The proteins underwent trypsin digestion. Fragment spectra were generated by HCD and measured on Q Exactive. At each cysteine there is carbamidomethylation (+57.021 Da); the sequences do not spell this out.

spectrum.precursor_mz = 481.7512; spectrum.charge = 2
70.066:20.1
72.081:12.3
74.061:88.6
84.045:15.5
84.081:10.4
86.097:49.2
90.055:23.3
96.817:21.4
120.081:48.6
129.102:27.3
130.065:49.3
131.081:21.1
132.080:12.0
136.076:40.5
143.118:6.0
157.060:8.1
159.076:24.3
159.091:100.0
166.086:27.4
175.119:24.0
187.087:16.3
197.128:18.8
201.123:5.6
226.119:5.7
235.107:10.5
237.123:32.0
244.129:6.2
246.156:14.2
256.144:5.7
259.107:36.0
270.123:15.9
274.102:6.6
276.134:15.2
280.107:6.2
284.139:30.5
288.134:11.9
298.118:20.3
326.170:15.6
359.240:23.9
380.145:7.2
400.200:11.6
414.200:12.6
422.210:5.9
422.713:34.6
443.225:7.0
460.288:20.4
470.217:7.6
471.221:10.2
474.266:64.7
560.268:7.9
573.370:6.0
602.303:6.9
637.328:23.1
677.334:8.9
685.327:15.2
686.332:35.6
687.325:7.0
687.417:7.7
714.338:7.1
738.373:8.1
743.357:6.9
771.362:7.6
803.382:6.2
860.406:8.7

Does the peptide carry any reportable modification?
Yes. Present: cyclisation to pyroglutamate on the N-terminus.

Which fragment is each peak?
y1 +R 175.119 | y2 +A 246.156 | y3 +L 359.240 | y4 +D 474.266 | y5 +Y 637.328 | y6 +T 738.373 | b3 +[Gln->pyro-Glu]-QIT 326.170 | b4-18 471.221 | b7-17 771.362 | a1 84.045 | a2 197.128 | internal TYD 380.145 | imm T 74.061 | imm L/I 86.097 | imm Y 136.076

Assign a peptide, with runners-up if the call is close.
- [Gln->pyro-Glu]-QITYDLAR | 99%

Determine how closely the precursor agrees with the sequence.
The error is +1.0 ppm relative to the theoretical m/z of 481.7507.